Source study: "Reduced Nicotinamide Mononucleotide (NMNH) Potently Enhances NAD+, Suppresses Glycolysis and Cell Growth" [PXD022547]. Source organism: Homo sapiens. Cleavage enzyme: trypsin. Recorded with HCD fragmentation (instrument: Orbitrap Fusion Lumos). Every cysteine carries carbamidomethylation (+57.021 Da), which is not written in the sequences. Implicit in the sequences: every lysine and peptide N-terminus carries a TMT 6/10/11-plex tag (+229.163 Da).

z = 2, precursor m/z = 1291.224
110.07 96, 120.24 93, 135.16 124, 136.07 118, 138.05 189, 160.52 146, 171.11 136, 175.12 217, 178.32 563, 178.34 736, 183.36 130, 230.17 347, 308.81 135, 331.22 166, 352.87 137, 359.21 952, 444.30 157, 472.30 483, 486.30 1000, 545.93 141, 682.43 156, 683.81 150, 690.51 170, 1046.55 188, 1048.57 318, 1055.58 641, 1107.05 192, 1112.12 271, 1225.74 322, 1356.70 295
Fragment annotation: 175.12 is y1 | 486.30 is y4 | 1046.55 is y9 | 1356.70 is y11 | 1055.58 is y16²⁺ | 1112.12 is y17²⁺ | 359.21 is b1 | 472.30 is b2 | 682.43 is b4 | 1225.74 is b7 | 1048.57 is b14²⁺ | 331.22 is a1 | 444.30 is a2 | 171.11 is internal VA | 136.07 is imm Y | 230.17 is tag ion
Hits:
  EIPLAKDFYVAFQDLPTR (90%)
Mods: only the fixed ones | Formula: C116[13C]8H191N25[15N]2O32 | Monoisotopic mass: 2580.4358 Da | Intensity explained: 66% | Backbone bonds with an ion: 7 of 17 | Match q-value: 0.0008 | Order not shown by the fragments: P3-L4, A5-D7, F8-Y9, V10-D14, L15-T17